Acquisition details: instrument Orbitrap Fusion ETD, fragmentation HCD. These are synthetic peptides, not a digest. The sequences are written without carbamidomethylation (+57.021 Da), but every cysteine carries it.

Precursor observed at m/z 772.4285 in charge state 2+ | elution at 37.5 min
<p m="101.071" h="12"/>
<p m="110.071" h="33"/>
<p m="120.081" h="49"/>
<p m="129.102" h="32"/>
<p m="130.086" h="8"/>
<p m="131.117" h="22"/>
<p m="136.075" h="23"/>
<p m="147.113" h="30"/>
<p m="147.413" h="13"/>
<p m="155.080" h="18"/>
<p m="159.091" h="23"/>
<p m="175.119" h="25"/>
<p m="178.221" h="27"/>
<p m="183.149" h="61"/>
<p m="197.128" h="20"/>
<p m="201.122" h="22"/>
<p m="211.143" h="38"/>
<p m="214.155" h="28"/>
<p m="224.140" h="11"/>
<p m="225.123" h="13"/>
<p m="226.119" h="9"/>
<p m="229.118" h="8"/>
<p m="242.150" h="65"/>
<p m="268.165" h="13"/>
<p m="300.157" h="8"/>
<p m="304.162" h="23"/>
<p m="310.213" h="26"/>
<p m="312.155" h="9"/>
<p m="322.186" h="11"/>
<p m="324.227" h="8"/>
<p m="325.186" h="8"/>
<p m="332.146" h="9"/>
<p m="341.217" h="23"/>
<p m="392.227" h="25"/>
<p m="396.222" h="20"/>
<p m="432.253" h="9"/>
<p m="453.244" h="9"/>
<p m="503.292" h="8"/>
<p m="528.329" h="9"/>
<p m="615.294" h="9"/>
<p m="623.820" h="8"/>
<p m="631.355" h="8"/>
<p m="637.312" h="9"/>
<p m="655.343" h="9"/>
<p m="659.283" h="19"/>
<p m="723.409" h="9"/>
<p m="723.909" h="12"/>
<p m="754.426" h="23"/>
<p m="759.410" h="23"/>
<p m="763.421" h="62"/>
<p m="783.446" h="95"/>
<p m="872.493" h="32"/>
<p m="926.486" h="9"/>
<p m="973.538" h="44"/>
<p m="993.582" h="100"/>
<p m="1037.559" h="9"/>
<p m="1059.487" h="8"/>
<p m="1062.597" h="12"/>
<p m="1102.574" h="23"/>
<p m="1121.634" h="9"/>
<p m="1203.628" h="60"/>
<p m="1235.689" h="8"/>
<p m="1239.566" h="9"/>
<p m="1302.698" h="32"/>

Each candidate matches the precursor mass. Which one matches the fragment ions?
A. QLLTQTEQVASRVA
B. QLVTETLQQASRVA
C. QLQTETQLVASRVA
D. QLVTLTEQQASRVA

Answer B: QLVTETLQQASRVA.

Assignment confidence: near certain
Peak labels: 432.253 (y4); 503.292 (y5); 631.355 (y6); 759.410 (y7); 872.493 (y8); 973.538 (y9); 1102.574 (y10); 1203.628 (y11); 1302.698 (y12); 242.150 (b2); 341.217 (b3); 224.140 (b2-H2O); 225.123 (b2-NH3); 101.071 (a1); 214.155 (a2); 763.421 (parent-H2O²⁺); 332.146 (int. TET)